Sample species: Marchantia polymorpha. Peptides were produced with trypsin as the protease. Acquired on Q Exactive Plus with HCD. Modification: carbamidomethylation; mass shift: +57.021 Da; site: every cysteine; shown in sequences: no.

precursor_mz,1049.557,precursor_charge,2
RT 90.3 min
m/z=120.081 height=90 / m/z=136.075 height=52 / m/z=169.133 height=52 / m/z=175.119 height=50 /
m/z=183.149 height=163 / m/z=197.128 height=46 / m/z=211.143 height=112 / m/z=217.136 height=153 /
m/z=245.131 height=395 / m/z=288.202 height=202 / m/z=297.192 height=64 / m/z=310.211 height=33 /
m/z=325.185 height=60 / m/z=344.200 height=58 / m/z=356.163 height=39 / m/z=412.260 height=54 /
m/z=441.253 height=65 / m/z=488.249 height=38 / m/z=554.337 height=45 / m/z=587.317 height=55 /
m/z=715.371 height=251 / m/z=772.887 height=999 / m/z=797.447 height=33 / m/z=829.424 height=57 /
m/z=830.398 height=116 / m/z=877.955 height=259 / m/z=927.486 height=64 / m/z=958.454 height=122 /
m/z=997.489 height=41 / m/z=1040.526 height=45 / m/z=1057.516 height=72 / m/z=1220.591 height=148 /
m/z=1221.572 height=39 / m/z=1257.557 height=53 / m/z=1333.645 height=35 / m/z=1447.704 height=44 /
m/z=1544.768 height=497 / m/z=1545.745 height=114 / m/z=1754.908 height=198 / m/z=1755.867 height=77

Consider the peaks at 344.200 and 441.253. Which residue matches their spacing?
Gap 97.053: proline (P), residue mass 97.053.

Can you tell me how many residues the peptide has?
The peptide has 20 residues.

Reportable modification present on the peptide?
No modifications to list.

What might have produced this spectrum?
LMVPLPGGIYVQDGPSADLR
Confidence in the match: 99%

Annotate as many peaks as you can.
{"y1 +R": 175.119, "y2 +L": 288.202, "y7": 715.371, "y8 +D": 830.398, "y9 +Q": 958.454, "y10 +V": 1057.516, "y11 +Y": 1220.591, "y14 +GGI": 1447.704, "y15 +P": 1544.768, "y15^2": 772.887, "y16^2 +L": 829.424, "y17 +P": 1754.908, "y17^2": 877.955, "y18^2 +V": 927.486, "b2 +LM": 245.131, "b3 +V": 344.200, "b4 +P": 441.253, "b5 +L": 554.337, "a2": 217.136, "int(VP-CO)": 169.133, "int(PL-CO)": 183.149, "int(VP)": 197.128, "int(PL)": 211.143, "int(VPL)": 310.211, "int(LPGG)": 325.185, "int(PGGIY)": 488.249, "int(PGGIYV)": 587.317, "immonium Y": 136.075}

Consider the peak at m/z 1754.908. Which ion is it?
Peak at m/z 1754.908, assigned y17: the last 17 residues (PLPGGIYVQDGPSADLR), charge 1+.

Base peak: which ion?
The peak at m/z 772.887 is assigned to y15^2, which represents the last 15 residues (PGGIYVQDGPSADLR), charge 2+.